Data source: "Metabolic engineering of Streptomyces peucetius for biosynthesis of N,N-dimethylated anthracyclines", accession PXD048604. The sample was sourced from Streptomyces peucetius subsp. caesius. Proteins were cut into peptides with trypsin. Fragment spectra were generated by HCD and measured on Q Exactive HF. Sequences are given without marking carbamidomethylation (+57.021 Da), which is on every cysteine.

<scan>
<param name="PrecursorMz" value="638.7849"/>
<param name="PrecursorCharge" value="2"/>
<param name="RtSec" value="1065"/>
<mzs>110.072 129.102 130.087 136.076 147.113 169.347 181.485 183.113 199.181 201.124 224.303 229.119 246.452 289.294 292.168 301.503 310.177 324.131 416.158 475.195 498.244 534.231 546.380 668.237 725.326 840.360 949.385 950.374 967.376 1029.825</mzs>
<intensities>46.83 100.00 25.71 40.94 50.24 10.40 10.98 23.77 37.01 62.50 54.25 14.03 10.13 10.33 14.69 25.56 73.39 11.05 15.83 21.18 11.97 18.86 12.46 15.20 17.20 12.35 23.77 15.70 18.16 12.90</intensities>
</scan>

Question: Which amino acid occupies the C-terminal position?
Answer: Residue: lysine (K).

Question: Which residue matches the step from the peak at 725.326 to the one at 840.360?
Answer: The spacing of 115.034 matches aspartate (D), whose residue mass is 115.027.

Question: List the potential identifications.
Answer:
#1 EVAHDHYDYK: 0.99

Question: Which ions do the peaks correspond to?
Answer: 110.072: Imm-H; 129.102: y1-H2O; 130.087: y1-NH3; 136.076: Imm-Y; 147.113: y1; 201.124: a2; 229.119: b2; 292.168: y2-H2O; 310.177: y2; 324.131: internal AHD; 416.158: internal DHY; 475.195: b8-H2O++; 534.231: b5-H2O; 725.326: y5; 840.360: y6; 949.385: b8-H2O

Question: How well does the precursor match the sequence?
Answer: A theoretical m/z of 638.7833 puts the error at +2.5 ppm.

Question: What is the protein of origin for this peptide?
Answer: Exodeoxyribonuclease III (OGH68_30720, A0ABY6IEH3), residues 114 to 123.